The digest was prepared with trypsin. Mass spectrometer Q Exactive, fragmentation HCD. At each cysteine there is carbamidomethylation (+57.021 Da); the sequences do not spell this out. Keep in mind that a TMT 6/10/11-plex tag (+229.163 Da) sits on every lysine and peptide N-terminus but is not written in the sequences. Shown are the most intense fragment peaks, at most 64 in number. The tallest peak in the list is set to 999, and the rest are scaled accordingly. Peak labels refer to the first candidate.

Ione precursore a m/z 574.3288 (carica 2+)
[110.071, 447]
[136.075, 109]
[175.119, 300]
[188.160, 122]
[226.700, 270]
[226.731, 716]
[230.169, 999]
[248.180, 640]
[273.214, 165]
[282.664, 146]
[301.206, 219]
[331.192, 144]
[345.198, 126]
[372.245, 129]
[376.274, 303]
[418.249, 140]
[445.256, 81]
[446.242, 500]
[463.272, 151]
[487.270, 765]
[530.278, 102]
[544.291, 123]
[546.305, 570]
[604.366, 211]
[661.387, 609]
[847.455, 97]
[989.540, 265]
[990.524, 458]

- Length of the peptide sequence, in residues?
  7 amino acid residues.

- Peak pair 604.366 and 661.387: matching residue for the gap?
  The residue mass of glycine (G) is 57.021, which matches the gap of 57.021.

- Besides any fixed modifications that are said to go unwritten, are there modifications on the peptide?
  Yes, it has deamidation on N3.

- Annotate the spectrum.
  230.169 tag ion
487.270 b3
661.387 y4
376.274 y1
301.206 b1
604.366 y3
273.214 a1
372.245 b2
544.291 b4
847.455 y6

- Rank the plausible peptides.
  AAN[Deamidated]GPMK [99%]

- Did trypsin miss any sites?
  None.

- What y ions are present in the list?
  y1, y3, y4 and y6.

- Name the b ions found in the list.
  b1, b2, b3 and b4.

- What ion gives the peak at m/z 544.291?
  m/z 544.291 corresponds to b4, i.e. the first 4 residues (AANG), charge 1+.